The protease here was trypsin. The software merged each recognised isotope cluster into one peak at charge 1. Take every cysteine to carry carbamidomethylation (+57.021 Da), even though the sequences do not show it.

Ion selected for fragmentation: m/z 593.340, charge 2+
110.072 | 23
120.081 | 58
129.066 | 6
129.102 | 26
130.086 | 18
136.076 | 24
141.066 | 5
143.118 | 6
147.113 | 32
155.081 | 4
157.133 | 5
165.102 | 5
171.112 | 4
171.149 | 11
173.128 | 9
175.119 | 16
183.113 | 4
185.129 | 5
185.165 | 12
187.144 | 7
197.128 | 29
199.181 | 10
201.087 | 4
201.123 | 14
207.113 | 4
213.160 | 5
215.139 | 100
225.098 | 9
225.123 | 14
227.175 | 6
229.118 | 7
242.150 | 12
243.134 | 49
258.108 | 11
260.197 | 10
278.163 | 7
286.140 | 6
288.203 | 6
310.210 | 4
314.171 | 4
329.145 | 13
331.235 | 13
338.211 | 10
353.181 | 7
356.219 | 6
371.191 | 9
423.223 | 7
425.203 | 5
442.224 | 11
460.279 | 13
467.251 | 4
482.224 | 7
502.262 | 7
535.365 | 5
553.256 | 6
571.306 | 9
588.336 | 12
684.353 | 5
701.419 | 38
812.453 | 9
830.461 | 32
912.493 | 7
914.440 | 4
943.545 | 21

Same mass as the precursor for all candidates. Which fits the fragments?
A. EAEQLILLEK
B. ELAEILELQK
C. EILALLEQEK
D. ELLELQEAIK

D

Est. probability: 0.99
Annotated peaks:
m/z 129.102: y1-H2O+
m/z 130.086: y1-NH3+
m/z 147.113: y1+
m/z 157.133: int. AI-CO
m/z 185.129: int. AI
m/z 199.181: int. LL-CO
m/z 201.087: int. EA
m/z 215.139: a2+
m/z 225.123: b2-H2O+
m/z 227.175: int. LL
m/z 242.150: int. LQ
m/z 243.134: b2+
m/z 258.108: int. QE
m/z 260.197: y2+
m/z 314.171: int. EAI
m/z 329.145: int. QEA
m/z 331.235: y3+
m/z 338.211: b3-H2O+
m/z 353.181: int. ELQ-H2O
m/z 356.219: b3+
m/z 371.191: int. ELQ
m/z 460.279: y4+
m/z 467.251: b4-H2O+
m/z 571.306: y5-NH3+
m/z 588.336: y5+
m/z 701.419: y6+
m/z 812.453: y7-H2O+
m/z 830.461: y7+
m/z 943.545: y8+